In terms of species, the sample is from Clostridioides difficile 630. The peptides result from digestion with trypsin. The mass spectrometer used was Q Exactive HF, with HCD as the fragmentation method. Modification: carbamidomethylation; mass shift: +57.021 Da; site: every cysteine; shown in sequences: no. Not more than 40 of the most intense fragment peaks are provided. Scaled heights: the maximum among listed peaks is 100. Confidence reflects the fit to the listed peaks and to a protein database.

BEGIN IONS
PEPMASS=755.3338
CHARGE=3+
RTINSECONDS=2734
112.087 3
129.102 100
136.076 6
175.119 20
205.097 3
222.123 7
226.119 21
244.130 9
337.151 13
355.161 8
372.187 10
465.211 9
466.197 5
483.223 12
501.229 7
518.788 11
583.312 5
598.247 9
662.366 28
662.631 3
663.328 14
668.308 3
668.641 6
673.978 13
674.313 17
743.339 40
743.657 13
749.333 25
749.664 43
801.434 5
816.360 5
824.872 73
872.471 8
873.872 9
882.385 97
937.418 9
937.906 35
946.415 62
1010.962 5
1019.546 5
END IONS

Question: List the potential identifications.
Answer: {"EDKQDYCCEFARPYINR": 0.99}

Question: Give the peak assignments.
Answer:
mz,ion
112.087,immonium R-NH3
136.076,immonium Y
175.119,y1
244.130,DK internal
355.161,b3-H2O
372.187,DKQ internal
483.223,b4-H2O
501.229,b4
518.788,y8 2+
583.312,y9 2+
598.247,b5-H2O
662.366,y5
663.328,y10 2+
673.978,y15 3+
674.313,y15 3+ iso1
743.339,y11 2+
749.333,parent-H2O 3+
749.664,parent-NH3 3+
801.434,y6-NH3
816.360,y12-NH3 2+
824.872,y12 2+
872.471,y7-NH3
873.872,y13-NH3 2+
882.385,y13 2+
937.418,y14-H2O 2+
937.906,y14-NH3 2+
946.415,y14 2+
1019.546,y8-NH3